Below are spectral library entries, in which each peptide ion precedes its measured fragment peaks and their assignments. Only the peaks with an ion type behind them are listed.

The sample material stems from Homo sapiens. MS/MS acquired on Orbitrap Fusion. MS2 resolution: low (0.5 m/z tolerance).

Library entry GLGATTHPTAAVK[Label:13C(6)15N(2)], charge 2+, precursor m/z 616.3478
137.1|100.00 y(1)-H2O,143.1|51.42 a(2),155.1|56.05 y(1),171.1|22.08 b(2),228.1|31.88 b(3),254.2|13.76 y(2),
271.2|11.44 a(4),298.2|7.93 y(6)²⁺,325.2|12.16 y(3),382.1|7.67 b(5)-H2O,396.3|8.28 y(4),502.8|7.66 y(10)²⁺,
531.4|23.58 y(11)²⁺,576.3|16.48 y(6)-H2O,594.4|65.58 y(6),595.4|15.50 y(6) 13C,638.3|12.12 b(7),731.4|20.02 y(7),
808.4|12.63 a(9),832.4|16.60 y(8),907.4|14.17 b(10),908.4|7.95 b(10) 13C,933.5|22.11 y(9),934.5|10.57 y(9) 13C,
978.4|19.02 b(11),979.4|13.15 b(11) 13C,1049.5|8.89 a(12),1061.5|21.79 y(11),1062.5|11.33 y(11) 13C,1077.5|12.28 b(12)
Confidence in the match: 0.99

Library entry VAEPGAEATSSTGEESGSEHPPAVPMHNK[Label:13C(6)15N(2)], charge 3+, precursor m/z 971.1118
171.1|23.95 b(2),269.1|12.09 y(2) or y(4)²⁺,272.2|22.57 a(3),282.1|17.30 b(3)-H2O,406.2|9.71 y(3),426.2|11.72 a(5),
634.3|47.85 y(5),635.3|11.96 y(5) 13C,733.5|9.61 y(6),871.7|100.00 y(26)³⁺,901.4|14.32 y(8),998.5|57.82 y(9),
999.6|31.81 y(9) 13C,1043.5|25.45 y(20)²⁺,1094.1|33.94 y(21)²⁺,1129.7|34.57 y(22)²⁺,1229.6|10.79 y(24)²⁺,1258.0|13.61 y(25)²⁺,
1297.8|9.44 y(26)-H2O²⁺,1306.7|32.29 y(26)²⁺
Confidence in the match: 0.99

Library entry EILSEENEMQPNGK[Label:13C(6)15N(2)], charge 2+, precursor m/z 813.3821
137.1|10.76 y(1)-H2O,212.2|17.64 y(2),215.1|60.29 a(2),225.1|10.82 b(2)-H2O,243.1|34.22 b(2),326.2|10.72 y(3),
356.1|8.66 b(3),405.2|11.80 y(4)-H2O,406.2|14.08 y(4)-NH3 or y(7)²⁺,423.2|100.00 y(4),424.2|14.60 y(4) 13C,533.3|8.04 y(5)-H2O,
534.3|14.80 y(5)-NH3,682.3|10.81 y(6),811.3|8.88 y(7),925.4|9.45 y(8),926.4|11.82 b(8)-H2O,1054.4|13.49 y(9),
1055.4|7.02 y(9) 13C,1183.4|6.92 y(10),1270.5|18.43 y(11),1271.4|15.58 y(11) 13C,1383.6|8.40 y(12)
Confidence in the match: 0.99

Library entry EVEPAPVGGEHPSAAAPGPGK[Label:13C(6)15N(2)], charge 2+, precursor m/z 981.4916
201.1|31.70 a(2),229.1|13.24 b(2),309.2|36.82 y(3),366.2|15.70 y(4),431.2|19.10 y(10)²⁺,445.2|13.32 y(5)-H2O,
463.2|95.96 y(5),534.4|14.64 y(6),719.0|100.00 y(16)²⁺,722.3|14.62 b(7),745.3|11.92 y(9)-H2O or y(17)-H2O²⁺,751.3|17.75 a(8),
803.1|77.25 y(18)²⁺,860.4|39.23 y(10),861.4|14.53 y(10) 13C,972.6|25.80 p-H2O²⁺,997.5|16.82 y(11),1240.6|26.84 y(14),
1241.5|13.27 y(14) 13C,1436.7|44.68 y(16),1437.7|29.11 y(16) 13C,1499.6|17.92 b(16),1500.6|16.59 b(16) 13C,1604.7|13.08 y(18),
1605.7|12.71 y(18) 13C
Confidence in the match: 0.99